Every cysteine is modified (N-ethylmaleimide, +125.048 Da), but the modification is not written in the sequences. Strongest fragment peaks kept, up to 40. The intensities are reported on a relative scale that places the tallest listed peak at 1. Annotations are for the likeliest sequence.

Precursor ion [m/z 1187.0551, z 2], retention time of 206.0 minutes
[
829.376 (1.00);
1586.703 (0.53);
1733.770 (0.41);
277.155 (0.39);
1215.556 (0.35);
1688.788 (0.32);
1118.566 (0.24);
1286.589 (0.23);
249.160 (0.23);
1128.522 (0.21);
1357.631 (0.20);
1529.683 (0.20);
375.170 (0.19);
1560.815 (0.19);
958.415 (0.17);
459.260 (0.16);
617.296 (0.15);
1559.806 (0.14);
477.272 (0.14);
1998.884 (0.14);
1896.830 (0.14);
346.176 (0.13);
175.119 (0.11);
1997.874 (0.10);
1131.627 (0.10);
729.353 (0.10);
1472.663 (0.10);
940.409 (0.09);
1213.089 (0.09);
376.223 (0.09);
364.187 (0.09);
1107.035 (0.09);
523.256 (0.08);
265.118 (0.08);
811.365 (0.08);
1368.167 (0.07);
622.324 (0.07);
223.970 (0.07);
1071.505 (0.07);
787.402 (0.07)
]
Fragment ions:
| m/z | ion |
|---|---|
| 249.16 | a2 |
| 265.12 | int. TY |
| 277.16 | b2 |
| 346.18 | int. YVT-H2O |
| 364.19 | int. YVT |
| 375.17 | y2 |
| 376.22 | b3 |
| 459.26 | b4-H2O |
| 477.27 | b4 |
| 617.30 | y4 |
| 622.32 | b5-H2O |
| 787.40 | b6 |
| 811.37 | y6-H2O |
| 829.38 | y6 |
| 940.41 | y7-H2O |
| 958.42 | y7 |
| 1071.51 | y8 |
| 1128.52 | y9 |
| 1215.56 | y10 |
| 1286.59 | y11 |
| 1357.63 | y12 |
| 1472.66 | y13 |
| 1529.68 | y14 |
| 1586.70 | y15 |
| 1733.77 | y16 |
| 1896.83 | y17 |
| 1997.87 | y18 |
| 1998.88 | y18 isotope |
Proposed sequence: LYVTYFGGDAASGLEPDLECK
Match probability: 99%
Modified residues: only the fixed ones | Chemical formula: C107H157N23O36S | Calculated mass: 2372.0882 Da | Share of listed intensity explained: 78% | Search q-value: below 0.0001

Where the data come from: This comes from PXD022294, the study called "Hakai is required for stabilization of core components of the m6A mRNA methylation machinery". The biological source of the sample is Drosophila melanogaster. Recorded for this sample: strain: S2R+; material: cells; genotype: control knockdown (lacZ dsRNA). Protease used: trypsin. Instrument = Q Exactive Plus; fragmentation = HCD.